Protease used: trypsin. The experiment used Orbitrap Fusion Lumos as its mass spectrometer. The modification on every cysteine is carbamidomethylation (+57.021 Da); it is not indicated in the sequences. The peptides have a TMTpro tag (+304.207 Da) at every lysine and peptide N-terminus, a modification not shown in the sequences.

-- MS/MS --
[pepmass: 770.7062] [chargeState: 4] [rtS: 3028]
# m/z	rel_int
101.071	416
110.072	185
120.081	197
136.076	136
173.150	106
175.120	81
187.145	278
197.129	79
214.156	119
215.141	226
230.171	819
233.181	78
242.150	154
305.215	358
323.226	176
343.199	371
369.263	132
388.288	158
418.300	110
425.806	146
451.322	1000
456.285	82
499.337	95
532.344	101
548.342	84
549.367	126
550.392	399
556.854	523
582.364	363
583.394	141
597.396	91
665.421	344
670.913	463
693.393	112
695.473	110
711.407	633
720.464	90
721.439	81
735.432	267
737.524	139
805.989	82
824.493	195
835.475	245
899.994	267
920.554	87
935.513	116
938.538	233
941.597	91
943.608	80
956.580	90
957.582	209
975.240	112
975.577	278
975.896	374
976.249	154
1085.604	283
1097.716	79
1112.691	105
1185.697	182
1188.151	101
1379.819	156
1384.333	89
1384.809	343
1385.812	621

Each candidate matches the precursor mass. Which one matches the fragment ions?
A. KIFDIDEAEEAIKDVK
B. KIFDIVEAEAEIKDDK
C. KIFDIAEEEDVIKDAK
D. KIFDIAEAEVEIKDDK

A, sequence KIFDIDEAEEAIKDVK. Matched b and y ion counts: 17 for A, 7 for B, 8 for C and 7 for D.

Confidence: firm
Peak annotations: {"imm F": 120.081, "intact tag": 305.215, "b1^2": 369.263, "b2^2": 425.806, "y1": 451.322, "b3^2": 499.337, "b4-17^2": 548.342, "y4^2": 549.367, "y2": 550.392, "b4^2": 556.854, "y5-17^2": 597.396, "y3": 665.421, "b6^2": 670.913, "b7^2": 735.432, "b1": 737.524, "y9^2": 805.989, "b9^2": 835.475, "b10^2": 899.994, "b11^2": 935.513, "y4": 1097.716, "b4": 1112.691}